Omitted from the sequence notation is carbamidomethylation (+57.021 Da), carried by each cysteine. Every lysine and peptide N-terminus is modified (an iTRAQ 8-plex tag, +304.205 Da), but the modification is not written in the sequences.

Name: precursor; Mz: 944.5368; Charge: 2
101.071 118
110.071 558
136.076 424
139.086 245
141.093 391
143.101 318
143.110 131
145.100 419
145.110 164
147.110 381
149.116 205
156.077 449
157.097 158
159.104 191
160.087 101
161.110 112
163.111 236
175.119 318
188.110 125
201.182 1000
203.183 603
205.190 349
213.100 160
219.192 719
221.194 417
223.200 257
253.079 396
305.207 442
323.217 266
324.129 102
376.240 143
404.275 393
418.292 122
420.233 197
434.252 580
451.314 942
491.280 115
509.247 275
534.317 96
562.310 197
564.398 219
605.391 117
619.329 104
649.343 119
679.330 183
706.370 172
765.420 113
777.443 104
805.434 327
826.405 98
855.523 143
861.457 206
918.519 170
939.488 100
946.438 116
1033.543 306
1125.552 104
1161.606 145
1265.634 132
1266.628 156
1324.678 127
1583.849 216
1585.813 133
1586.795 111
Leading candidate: EGASGVIDQYIK (99%)
Monoisotopic mass: 1887.0563 Da | Precursor mass error: +1.5 ppm | Matched intensity: 26%
Assignments:
101.071 immonium Q
136.076 immonium Y
434.252 b1+
451.314 y1+
491.280 b2+
534.317 a3+
562.310 b3+
564.398 y2+
649.343 b4+
706.370 b5+
777.443 a6+
805.434 b6+
855.523 y4+
918.519 b7+
1033.543 b8+
1161.606 b9+
1324.678 b10+
Further peaks fit a co-eluting peptide: VCDFIADCPGK (2+, m/z 945.49): y3+ 605.391, y4+ 765.420, b4+ 826.405, b5+ 939.488, b7+ 1125.552

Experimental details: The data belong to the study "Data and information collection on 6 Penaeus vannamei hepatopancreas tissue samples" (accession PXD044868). Organism(s): Penaeus vannamei. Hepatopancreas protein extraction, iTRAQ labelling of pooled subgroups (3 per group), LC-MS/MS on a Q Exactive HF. Sample conditions: material: hepatopancreas; treatment: white spot syndrome virus infection; time: 12 h post infection. Protease for the digest: trypsin. Tandem mass spectra were obtained on Q Exactive HF.